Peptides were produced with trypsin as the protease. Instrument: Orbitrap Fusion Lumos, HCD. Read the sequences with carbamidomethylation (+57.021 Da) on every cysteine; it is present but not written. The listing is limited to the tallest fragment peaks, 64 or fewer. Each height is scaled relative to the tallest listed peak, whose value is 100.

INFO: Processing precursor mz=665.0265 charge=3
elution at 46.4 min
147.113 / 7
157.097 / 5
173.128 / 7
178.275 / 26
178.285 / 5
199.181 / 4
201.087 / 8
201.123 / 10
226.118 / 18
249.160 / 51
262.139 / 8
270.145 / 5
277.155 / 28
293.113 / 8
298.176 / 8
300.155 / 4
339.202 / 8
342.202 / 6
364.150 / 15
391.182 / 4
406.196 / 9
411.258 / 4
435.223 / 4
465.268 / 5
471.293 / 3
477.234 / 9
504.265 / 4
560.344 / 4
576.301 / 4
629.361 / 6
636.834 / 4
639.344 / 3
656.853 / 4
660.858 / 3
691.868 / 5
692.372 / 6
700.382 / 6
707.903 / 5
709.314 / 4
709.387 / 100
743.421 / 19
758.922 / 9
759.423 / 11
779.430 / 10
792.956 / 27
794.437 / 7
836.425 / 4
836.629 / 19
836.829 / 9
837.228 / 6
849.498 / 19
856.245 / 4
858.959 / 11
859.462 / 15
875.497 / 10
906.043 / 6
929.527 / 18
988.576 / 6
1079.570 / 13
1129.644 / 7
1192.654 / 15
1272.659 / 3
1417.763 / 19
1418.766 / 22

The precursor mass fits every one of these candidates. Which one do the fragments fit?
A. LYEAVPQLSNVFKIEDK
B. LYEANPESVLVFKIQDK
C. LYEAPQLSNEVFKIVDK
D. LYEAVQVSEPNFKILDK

Final answer: A, LYEAVPQLSNVFKIEDK. How many b and y ions match? 17 for A, 8 for B, 8 for C and 11 for D.

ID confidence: confident, 99%
Peaks accounted for: 147.113 = y1 | 262.139 = y2 | 391.182 = y3 | 504.265 = y4 | 779.430 = y6 | 1079.570 = y9 | 1192.654 = y10 | 660.858 = y11++ | 1417.763 = y12 | 709.387 = y12++ | 758.922 = y13++ | 794.437 = y14++ | 858.959 = y15++ | 277.155 = b2 | 406.196 = b3 | 477.234 = b4 | 576.301 = b5 | 700.382 = y12-H2O++ | 249.160 = a2 | 173.128 = int(LS-CO) | 201.087 = int(EA) | 201.123 = int(LS) | 226.118 = int(PQ) | 293.113 = int(YE) | 300.155 = int(EAV) | 339.202 = int(PQL) | 364.150 = int(YEA) | 639.344 = int(PQLSNV) | 759.423 = y13++ iso1 | 859.462 = y15++ iso1 | 1418.766 = y12 iso1